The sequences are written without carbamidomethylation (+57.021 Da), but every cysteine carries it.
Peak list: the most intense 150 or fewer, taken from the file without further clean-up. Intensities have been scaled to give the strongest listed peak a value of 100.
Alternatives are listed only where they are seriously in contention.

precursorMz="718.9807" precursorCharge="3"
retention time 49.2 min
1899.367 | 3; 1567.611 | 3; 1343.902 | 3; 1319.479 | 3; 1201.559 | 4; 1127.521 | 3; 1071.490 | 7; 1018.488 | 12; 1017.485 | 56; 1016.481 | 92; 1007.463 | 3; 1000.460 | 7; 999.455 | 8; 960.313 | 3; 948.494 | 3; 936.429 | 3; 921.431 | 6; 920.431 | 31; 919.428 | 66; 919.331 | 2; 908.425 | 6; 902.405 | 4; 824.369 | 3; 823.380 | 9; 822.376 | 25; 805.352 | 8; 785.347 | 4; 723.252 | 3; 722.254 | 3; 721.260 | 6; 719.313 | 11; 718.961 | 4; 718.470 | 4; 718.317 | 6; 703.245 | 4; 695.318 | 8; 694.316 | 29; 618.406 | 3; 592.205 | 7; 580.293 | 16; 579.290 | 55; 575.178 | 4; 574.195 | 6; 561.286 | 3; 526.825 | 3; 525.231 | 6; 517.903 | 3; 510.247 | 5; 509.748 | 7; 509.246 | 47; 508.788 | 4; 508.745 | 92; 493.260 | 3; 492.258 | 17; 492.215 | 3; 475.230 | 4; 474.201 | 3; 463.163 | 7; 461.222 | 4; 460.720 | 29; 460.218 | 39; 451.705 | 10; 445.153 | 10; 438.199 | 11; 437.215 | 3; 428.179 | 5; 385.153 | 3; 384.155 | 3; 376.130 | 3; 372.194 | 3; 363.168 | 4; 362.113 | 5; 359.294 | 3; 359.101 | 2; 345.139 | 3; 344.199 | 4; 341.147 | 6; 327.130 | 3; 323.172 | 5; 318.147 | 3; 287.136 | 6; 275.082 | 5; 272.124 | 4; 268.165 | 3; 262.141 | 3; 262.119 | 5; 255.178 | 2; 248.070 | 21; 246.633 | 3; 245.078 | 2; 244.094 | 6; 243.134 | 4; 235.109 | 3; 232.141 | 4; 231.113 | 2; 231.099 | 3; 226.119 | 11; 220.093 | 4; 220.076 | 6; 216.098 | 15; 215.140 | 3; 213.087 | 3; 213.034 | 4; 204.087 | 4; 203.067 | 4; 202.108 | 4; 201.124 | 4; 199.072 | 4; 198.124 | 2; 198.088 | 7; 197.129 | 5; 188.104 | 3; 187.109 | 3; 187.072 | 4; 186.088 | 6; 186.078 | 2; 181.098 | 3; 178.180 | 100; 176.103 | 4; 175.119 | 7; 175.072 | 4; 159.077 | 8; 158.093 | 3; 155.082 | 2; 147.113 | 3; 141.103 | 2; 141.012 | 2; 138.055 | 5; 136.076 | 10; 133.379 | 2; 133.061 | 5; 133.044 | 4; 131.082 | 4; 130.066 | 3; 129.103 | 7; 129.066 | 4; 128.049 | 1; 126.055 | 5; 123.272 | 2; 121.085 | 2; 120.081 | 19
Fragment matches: {"1016.481": "y9+", "508.745": "y9++", "919.428": "y8+", "1017.485": "y9+ 13C", "579.290": "y5+", "509.246": "y9++ 13C", "460.218": "y8++", "920.431": "y8+ 13C", "694.316": "y6+", "460.720": "y8++ 13C", "822.376": "y7+", "248.070": "b2+", "120.081": "imm. F", "492.258": "y4+", "580.293": "y5+ 13C", "216.098": "internal-NT", "1018.488": "y9+ 13C2", "438.199": "internal-PPQD", "226.119": "internal-QP", "451.705": "y8-NH3++", "136.076": "imm. Y", "445.153": "b4-H2O+", "823.380": "y7+ 13C", "695.318": "y6+ 13C", "805.352": "y7-NH3+", "999.455": "y9-NH3+", "159.077": "internal-TG", "175.119": "y1+", "509.748": "y9++ 13C2", "198.088": "internal-NT-H2O", "463.163": "b4+", "592.205": "b5+", "1000.460": "y9-NH3+ 13C", "574.195": "b5-H2O+", "921.431": "y8+ 13C2", "287.136": "internal-TGQ", "341.147": "internal-PQD", "186.088": "internal-GQ", "220.076": "a2+", "244.094": "internal-QD", "721.260": "b6-H2O+", "525.231": "internal-PPQDS", "362.113": "b3+", "275.082": "internal-CN", "262.119": "internal-FN", "510.247": "y9++ 13C3", "428.179": "internal-PQDS", "323.172": "internal-QPP", "902.405": "y8-NH3+", "475.230": "y4-NH3+", "131.082": "internal-TG-CO", "203.067": "internal-DS", "232.141": "y2+", "363.168": "internal-FNT", "461.222": "y8++ 13C2", "1201.559": "y11+", "133.044": "imm. C(cam)", "175.072": "internal-DS-CO", "575.178": "b5-NH3+", "158.093": "y1-NH3+", "1127.521": "y10-NH3+", "327.130": "internal-NTE-H2O", "213.087": "internal-TE-H2O", "231.099": "internal-TE", "345.139": "internal-NTE", "493.260": "y4+ 13C", "188.104": "internal-NT-CO", "318.147": "internal-PYG", "722.254": "b6-NH3+", "246.633": "y4++", "376.130": "internal-CNT", "198.124": "internal-QP-CO", "121.085": "imm. F 13C"}
Peptide: SCNTEFNTGQPPQDSPYGR
Probability correct: 99%
Mods: only the fixed ones; Calculated mass: 2153.9072 Da; Intensity explained: 74%; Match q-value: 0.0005; Observed mass: 2153.920 Da; Cleavage: one end was not made by the enzyme; Stretches of unproven order: S1-C2, F6-T8, G9-Q10, P16-Y17

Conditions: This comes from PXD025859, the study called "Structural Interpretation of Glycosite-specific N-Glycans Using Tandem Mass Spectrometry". The sample: organism: Mus musculus; material: brain; treatment: fucosidase. The enzyme used for digestion was trypsin. Which instrument and fragmentation? Orbitrap Fusion Lumos and HCD.